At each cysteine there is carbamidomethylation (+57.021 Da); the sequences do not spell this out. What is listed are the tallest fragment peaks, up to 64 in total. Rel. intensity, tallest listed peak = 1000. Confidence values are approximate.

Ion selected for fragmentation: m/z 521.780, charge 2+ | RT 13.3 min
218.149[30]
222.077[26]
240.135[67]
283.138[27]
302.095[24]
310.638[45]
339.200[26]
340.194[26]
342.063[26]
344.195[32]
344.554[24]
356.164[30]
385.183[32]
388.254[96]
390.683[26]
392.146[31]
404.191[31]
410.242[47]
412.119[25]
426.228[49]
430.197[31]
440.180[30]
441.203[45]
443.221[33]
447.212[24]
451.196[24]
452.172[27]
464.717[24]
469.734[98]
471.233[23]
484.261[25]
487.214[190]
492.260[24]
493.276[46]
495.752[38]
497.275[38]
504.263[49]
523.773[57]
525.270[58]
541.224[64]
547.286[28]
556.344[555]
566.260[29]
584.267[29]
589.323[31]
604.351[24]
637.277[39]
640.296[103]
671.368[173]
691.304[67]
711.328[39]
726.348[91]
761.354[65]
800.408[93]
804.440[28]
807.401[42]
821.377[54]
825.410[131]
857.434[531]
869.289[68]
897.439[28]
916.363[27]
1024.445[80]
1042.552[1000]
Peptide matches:
1. GKGEDPAAVAK, confident
PTMs: none; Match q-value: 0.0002; From protein: Parvulin-like PPIase (CCNA_01971, A0A0H3C975); Location: 298-308; Neutral mass: 1041.545 Da; Termini: one end was not made by the enzyme; Stretches of unproven order: G1-K2, A10-K11
Peak labels: 1042.552: prec | 556.344: y6 | 857.434: y9 | 487.214: b5 | 671.368: y7 | 825.410: b9 | 388.254: y4 | 800.408: y8 | 726.348: b8 | 240.135: internal PAA | 410.242: internal PAAVA | 807.401: b9-H2O | 218.149: y2 | 566.260: b6-H2O | 584.267: b6 | 339.200: internal PAAV | 484.261: y10-H2O^2 | 302.095: internal GED

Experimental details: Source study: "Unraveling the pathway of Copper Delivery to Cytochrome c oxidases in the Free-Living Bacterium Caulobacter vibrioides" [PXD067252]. The sample comes from Caulobacter vibrioides NA1000. Sample conditions: strain: NA1000; material: whole cells. Proteolysis was carried out with trypsin. Acquisition instrument: timsTOF Pro.